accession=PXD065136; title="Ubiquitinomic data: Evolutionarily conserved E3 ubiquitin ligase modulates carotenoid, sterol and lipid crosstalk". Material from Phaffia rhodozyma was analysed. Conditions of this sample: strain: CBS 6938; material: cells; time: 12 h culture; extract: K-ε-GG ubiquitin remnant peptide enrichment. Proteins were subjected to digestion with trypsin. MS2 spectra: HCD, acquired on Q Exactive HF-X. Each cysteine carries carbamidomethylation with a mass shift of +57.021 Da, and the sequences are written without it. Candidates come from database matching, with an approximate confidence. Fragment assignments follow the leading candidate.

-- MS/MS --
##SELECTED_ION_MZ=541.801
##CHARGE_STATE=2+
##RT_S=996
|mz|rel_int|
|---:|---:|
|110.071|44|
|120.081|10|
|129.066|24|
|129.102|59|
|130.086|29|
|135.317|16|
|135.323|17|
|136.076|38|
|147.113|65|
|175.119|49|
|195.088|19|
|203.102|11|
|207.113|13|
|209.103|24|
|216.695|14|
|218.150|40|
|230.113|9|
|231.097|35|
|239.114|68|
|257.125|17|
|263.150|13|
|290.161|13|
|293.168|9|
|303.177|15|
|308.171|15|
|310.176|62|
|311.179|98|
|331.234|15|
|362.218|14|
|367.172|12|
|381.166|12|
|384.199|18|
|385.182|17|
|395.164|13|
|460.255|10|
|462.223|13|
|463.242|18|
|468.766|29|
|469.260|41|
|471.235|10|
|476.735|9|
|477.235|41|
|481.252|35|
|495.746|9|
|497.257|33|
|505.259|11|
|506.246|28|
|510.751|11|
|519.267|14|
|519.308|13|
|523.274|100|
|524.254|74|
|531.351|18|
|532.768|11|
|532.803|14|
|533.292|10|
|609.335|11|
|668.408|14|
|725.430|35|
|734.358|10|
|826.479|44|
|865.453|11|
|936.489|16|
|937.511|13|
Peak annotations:
y1 +K 147.113
y2 +A 218.150
y3 +L 331.234
y5 +SL 531.351
y6 +H 668.408
y7 +G 725.430
y8 +T 826.479
b2 +GA 129.066
b3 +Q 257.125
b9 865.453
b10 +A 936.489
y1-H2O 129.102
y1-NH3 130.086
y9-NH3 937.511
y9-H2O++ 468.766
y9-NH3++ 469.260
b3-H2O 239.114
b8-H2O 734.358
p-NH3++ 533.292
imm(H) 110.071
Match: GAQTGHSLLAK - 0.99
Modified residues: none; Chemical formula: C46H79N15O15; Explained intensity: 37%; Bonds covered: 8 of 10; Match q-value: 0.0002; Protein match: Vacuolar atp synthase subunit d (A0A0F7SPA5); Organism: Phaffia rhodozyma; Measured neutral mass: 1081.587 Da; Residues the ladder does not order: G1-A2, S7-L8